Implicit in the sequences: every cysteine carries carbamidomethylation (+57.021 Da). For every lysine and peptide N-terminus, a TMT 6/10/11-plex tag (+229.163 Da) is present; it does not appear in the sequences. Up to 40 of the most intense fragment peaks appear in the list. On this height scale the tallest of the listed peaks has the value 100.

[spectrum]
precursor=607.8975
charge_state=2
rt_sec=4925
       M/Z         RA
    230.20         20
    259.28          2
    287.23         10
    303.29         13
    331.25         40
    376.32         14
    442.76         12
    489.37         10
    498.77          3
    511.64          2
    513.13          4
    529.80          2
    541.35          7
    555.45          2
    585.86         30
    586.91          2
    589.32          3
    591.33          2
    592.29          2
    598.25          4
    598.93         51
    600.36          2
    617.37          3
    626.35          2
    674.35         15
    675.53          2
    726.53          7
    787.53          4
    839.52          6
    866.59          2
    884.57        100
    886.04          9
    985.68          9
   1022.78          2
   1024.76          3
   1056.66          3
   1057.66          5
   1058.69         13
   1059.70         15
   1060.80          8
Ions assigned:
mz,ion
376.32,y1
489.37,y2
617.37,y3
674.35,y4
787.53,y5
884.57,y6
442.76,y6++
331.25,b1
541.35,b3
598.25,b4
726.53,b5
839.52,b6
600.36,y3-NH3
866.59,y6-H2O
303.29,a1
598.93,precursor-H2O++
675.53,y4 13C
Likeliest peptide: TPLGQLK, probability 0.99
Error: +0.4 ppm
Explained intensity: 66%
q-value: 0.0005
Species: Paratrimastix pyriformis

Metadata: The material is from Paratrimastix pyriformis. Sample conditions: material: cells; tmt channels: differential centrifugation subcellular fractions (LOPIT). The proteins were cleaved with trypsin. Spectra were recorded on Orbitrap Fusion using CID fragmentation. Low-resolution MS/MS; allow 0.5 m/z on fragment masses.